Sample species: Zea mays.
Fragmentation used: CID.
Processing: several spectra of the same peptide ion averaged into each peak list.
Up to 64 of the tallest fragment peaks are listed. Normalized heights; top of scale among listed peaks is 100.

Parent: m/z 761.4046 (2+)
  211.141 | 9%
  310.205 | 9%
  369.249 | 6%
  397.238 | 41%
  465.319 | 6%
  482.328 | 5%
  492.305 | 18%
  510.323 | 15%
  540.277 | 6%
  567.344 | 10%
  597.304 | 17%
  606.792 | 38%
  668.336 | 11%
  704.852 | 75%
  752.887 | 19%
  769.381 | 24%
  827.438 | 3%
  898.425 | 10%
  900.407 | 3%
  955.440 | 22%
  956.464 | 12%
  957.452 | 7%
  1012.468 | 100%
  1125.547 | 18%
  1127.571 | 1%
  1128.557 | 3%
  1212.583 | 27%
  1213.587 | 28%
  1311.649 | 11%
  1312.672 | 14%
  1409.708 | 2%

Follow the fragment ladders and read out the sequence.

The neutral mass is 1520.795 Da for the 2+ precursor at m/z 761.4046.

We read the y series from the C-terminus, starting from water plus a proton (19.018):
y(n) 540.277: +521.259 = a gap, left open
y(n) 597.304: +57.027 = G
y(n) 668.336: +71.032 = A
y(n) 769.381: +101.045 = T
y(n) 898.425: +129.044 = E
y(n) 955.440: +57.015 = G
y(n) 1012.468: +57.028 = G
y(n) 1125.547: +113.079 = L/I
y(n) 1212.583: +87.036 = S
y(n) 1311.649: +99.066 = V
From: last y ion; to: whole peptide (MH+); difference: 210.15 = a gap consistent with L/I + P

b ladder as read from the N-terminus, with a proton (1.007) as the base:
b2 211.141: +210.134 = a gap consistent with L/I + P
b3 310.205: +99.064 = V
b4 397.238: +87.033 = S
b5 510.323: +113.085 = L/I
b6 567.344: +57.021 = G

Result: (210.134 Da)VSLGGETAG(521.259 Da), incomplete where a mass is shown. L = Leu or Ile.

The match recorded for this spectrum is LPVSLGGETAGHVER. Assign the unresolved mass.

Gap 210.134 -> LP (210.137)
Gap 521.259 -> HVER (521.271)
Peptide mass: 1520.795 Da (calculated).

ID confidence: 99%
Peak labels:
y4 540.28
y5 597.30
y6 668.34
y7 769.38
y8 898.43
y9 955.44
y10 1012.47
y11 1125.55
y12 1212.58
y12²⁺ 606.79
y13 1311.65
y14²⁺ 704.85
b2 211.14
b3 310.21
b4 397.24
b5 510.32
b6 567.34
b5-H2O 492.31
a4 369.25
a5 482.33
precursor-NH3²⁺ 752.89
y12 iso1 1213.59
y13 iso1 1312.67